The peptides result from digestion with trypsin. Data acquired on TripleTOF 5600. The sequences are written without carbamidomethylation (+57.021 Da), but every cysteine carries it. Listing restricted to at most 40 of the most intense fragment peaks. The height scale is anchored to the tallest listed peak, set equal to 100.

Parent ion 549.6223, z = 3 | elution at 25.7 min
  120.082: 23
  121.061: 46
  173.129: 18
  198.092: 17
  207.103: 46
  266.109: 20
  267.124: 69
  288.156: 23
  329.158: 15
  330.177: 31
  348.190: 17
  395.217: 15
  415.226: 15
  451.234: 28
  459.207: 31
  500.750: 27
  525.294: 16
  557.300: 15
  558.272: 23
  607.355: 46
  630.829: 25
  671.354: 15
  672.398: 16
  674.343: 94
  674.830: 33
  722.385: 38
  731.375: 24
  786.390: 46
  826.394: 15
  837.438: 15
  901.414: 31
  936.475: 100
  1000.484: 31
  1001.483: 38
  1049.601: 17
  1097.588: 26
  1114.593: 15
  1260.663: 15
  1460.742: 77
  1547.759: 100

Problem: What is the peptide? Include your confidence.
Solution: VSLSFLVDDLVM(ox)HR (confident, 99%)

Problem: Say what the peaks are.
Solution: 120.082 imm(F); 288.156 internal SLS; 348.190 internal LSF; 395.217 y3-CH4SO; 459.207 y3; 500.750 y8²⁺; 557.300 y9²⁺; 558.272 y4; 630.829 y10²⁺; 671.354 y5; 674.343 y11²⁺; 786.390 y6; 901.414 y7; 1000.484 y8; 1001.483 y8 iso1; 1260.663 y10; 1460.742 y12; 1547.759 y13